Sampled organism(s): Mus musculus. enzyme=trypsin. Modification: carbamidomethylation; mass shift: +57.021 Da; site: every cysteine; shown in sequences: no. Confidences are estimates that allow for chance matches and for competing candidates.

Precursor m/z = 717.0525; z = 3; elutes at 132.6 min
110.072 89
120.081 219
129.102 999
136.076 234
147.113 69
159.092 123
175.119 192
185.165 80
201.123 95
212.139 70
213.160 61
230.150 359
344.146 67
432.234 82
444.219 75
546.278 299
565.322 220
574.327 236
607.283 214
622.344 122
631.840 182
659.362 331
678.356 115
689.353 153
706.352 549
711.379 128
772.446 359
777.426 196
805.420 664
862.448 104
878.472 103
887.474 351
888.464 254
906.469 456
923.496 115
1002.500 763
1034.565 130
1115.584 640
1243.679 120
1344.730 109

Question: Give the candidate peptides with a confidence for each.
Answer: SRAEYVVTKLDDLINWAR
Probability correct: 0.99

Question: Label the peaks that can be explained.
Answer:
mz,ion
175.119,y(1)
432.234,y(3)
546.278,y(4)
659.362,y(5)
772.446,y(6)
887.474,y(7)
1002.500,y(8)
1115.584,y(9)
1243.679,y(10)
622.344,y(10)++
1344.730,y(11)
444.219,b(4)
607.283,b(5)
706.352,b(6)
805.420,b(7)
906.469,b(8)
1034.565,b(9)
574.327,b(10)++
631.840,b(11)++
689.353,b(12)++
888.464,b(8)-H2O
565.322,b(10)-H2O++
678.356,a(6)
777.426,a(7)
878.472,a(8)
711.379,p-NH3+++
201.123,internal VT
212.139,internal TK-H2O
230.150,internal TK
344.146,internal LDD
136.076,Y immonium
159.092,W immonium

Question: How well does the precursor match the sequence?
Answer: The theoretical m/z is 717.0515, which gives an error of +1.4 ppm.

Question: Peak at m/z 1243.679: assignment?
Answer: At m/z 1243.679 the ion is y(10), which denotes the last 10 residues (KLDDLINWAR), charge 1+.

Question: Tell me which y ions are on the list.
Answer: y1, y3, y4, y5, y6, y7, y8, y9, y10 and y11.

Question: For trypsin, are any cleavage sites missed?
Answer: 2, C-terminal to R2 and K9.